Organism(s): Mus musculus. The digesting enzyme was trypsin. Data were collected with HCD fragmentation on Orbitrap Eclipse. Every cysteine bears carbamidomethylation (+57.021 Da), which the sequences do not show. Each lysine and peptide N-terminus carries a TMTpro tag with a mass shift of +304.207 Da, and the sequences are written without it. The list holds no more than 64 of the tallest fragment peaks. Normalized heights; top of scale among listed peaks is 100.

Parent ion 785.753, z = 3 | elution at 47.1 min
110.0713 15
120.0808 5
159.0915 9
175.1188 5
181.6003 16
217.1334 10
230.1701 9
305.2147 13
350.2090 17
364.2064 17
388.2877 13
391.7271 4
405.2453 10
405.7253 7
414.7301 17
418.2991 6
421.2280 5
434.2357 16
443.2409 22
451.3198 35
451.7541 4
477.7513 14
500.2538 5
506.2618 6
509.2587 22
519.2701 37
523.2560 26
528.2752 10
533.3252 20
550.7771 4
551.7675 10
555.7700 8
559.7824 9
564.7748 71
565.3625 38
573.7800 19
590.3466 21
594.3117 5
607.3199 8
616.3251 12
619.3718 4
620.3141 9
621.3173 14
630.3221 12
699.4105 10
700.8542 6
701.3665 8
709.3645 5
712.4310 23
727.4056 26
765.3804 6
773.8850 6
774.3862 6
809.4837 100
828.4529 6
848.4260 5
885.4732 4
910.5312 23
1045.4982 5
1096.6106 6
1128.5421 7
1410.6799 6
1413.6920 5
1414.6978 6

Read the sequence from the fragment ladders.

The precursor appears at m/z 785.753 with charge 3+; its neutral mass is 2354.237 Da.

The y ions, taken from the C-terminus, build up from water plus a proton (19.018):
y1 451.3198: +432.3020 = K(+304.21)
y2 565.3625: +114.0427 = N
y3 712.4310: +147.0685 = F
y4 809.4837: +97.0527 = P
y5 910.5312: +101.0475 = T
y6 1096.6106: +186.0794 = W
Last y ion to MH+: 1258.63 = an unread stretch

b-ion ladder, read starting at the N-terminus, from a single proton (1.007):
b1 418.2991: +417.2918 = L/I with the terminal +304.21
b2 533.3252: +115.0261 = D
b3 590.3466: +57.0214 = G
b4 727.4056: +137.0590 = H
b5 828.4529: +101.0473 = T
b6 885.4732: +57.0203 = G
b7 1045.4982: +160.0250 = C(+57.02)

The complement of y 1096.6106 lies 214.14 from b 1045.4982: perhaps L/I + T (order unknown)

These steps get as far as LDGHTGC(214.14 Da)WTPFNK, leaving the gaps open. Read L as L or I.

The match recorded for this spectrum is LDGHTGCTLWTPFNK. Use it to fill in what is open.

TL accounts for the 214.14 gap (calc. 214.132).
Whole peptide: calculated 2354.234 Da, measured 2354.237.

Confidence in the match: near certain
Fragment matches: 451.3198: y1 | 565.3625: y2 | 712.4310: y3 | 809.4837: y4 | 405.2453: y4++ | 910.5312: y5 | 1096.6106: y6 | 418.2991: b1 | 533.3252: b2 | 590.3466: b3 | 727.4056: b4 | 364.2064: b4++ | 828.4529: b5 | 414.7301: b5++ | 885.4732: b6 | 443.2409: b6++ | 1045.4982: b7 | 523.2560: b7++ | 573.7800: b8++ | 630.3221: b9++ | 773.8850: b11++ | 405.7253: b5-H2O++ | 434.2357: b6-H2O++ | 1128.5421: b8-H2O | 564.7748: b8-H2O++ | 621.3173: b9-H2O++ | 699.4105: a4 | 110.0713: imm H | 120.0808: imm F | 159.0915: imm W | 305.2147: tag ion | 774.3862: b11++ M+1